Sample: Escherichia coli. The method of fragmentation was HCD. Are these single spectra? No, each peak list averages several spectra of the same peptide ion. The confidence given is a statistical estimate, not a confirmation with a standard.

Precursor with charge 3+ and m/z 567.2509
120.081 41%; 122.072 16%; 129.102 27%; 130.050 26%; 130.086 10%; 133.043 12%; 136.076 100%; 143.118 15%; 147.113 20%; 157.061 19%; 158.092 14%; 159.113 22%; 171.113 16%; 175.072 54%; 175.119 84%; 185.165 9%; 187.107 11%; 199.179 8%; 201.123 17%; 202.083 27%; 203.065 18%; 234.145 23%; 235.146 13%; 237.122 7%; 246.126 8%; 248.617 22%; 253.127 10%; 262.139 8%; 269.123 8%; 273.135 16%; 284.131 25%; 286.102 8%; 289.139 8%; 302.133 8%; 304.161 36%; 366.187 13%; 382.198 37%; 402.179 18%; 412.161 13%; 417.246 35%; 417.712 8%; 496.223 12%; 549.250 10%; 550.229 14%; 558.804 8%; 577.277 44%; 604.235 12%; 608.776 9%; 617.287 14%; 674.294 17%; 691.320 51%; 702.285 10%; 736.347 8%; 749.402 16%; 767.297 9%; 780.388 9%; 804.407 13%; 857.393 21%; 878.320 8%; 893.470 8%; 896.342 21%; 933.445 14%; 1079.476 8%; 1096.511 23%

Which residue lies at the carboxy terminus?
Arginine (R)

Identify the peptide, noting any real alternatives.
1) DSTYHYEINC(+57.02)LER (0.99)

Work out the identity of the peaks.
imm. Y = 136.076; y1 = 175.119; a2 = 175.072; y5 = 691.320; y4 = 577.277; y2 = 304.161; y3 = 417.246; y8 = 1096.511; b7 = 896.342; internal TYH = 402.179; b2 = 203.065; y5-NH3 = 674.294; y7 = 933.445; y9++ = 617.287; y1-NH3 = 158.092; y6 = 804.407; imm. C(cam) = 133.043; b5 = 604.235; y9-NH3++ = 608.776; b6 = 767.297; y8-NH3 = 1079.476; y4++ = 289.139; b3-H2O = 286.102